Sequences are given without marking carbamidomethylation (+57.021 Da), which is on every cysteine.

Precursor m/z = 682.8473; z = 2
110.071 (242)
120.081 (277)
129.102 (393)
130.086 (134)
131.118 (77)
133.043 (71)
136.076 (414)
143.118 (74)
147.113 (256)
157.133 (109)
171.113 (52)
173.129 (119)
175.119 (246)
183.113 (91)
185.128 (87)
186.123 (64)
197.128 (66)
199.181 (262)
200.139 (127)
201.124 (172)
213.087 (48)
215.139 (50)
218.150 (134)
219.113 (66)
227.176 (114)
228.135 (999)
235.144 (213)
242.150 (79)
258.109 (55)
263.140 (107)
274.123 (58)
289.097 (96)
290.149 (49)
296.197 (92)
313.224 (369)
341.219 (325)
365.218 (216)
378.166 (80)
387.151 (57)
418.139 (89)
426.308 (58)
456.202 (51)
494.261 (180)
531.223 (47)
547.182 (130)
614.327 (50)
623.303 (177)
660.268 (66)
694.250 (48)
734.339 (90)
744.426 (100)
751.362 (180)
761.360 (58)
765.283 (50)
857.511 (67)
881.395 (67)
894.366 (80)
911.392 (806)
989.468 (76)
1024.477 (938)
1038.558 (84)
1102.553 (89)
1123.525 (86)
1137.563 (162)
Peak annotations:
147.113,y1 +K
218.150,y2 +A
365.218,y3 +F
494.261,y4 +E
623.303,y5 +E
751.362,y6 +Q
911.392,y7 +C
456.202,y7^2
1024.477,y8 +L
1137.563,y9 +I
228.135,b3 +GGL
341.219,b4 +I
614.327,b6 +LC
129.102,y1-H2O
130.086,y1-NH3
201.124,y2-NH3
734.339,y6-NH3
894.366,y7-NH3
200.139,a3
313.224,a4
143.118,int. GL-CO
171.113,int. GL
199.181,int. LI-CO
219.113,int. FA
227.176,int. LI
258.109,int. QE
274.123,int. LC
289.097,int. CQ
387.151,int. QEE
418.139,int. CQE
531.223,int. LCQE
547.182,int. CQEE
120.081,imm F
133.043,imm C(cam)
Possible peptides:
#1 GGLILCQEEFAK 99%
Mods: only the fixed ones; Formula: C60H97N15O19S; Calculated mass: 1363.6806 Da; Error: -0.4 ppm; Matched intensity: 70%; Cleavages seen: 9 of 11; Residues whose order the peaks leave open: G1-L3

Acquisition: Peptides were generated by digestion with trypsin. Mass spectrometer: Orbitrap Exploris 480. Fragmentation method: HCD.